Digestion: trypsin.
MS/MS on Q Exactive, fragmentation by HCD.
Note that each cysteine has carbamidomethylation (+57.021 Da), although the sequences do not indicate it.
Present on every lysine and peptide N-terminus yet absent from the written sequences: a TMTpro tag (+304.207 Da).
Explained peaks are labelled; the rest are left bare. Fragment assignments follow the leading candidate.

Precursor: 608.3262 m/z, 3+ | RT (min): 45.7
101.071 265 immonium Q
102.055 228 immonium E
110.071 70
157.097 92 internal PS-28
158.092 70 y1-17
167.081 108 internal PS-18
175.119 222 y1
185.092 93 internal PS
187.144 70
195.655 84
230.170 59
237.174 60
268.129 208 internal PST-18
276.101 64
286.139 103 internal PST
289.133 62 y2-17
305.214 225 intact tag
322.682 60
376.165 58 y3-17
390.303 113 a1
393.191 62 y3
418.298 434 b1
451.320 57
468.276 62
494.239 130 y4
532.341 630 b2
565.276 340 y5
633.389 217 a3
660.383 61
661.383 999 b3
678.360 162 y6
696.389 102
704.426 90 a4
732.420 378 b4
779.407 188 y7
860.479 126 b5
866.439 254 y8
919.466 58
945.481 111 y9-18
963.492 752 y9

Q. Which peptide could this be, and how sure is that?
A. LNEAQPSTIATSMR - 0.99

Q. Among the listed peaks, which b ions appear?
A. b1, b2, b3, b4 and b5.

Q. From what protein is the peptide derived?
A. Eukaryotic translation initiation factor 6 (EIF6, P56537), residues 224 to 237.

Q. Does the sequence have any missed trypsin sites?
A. Count: 0.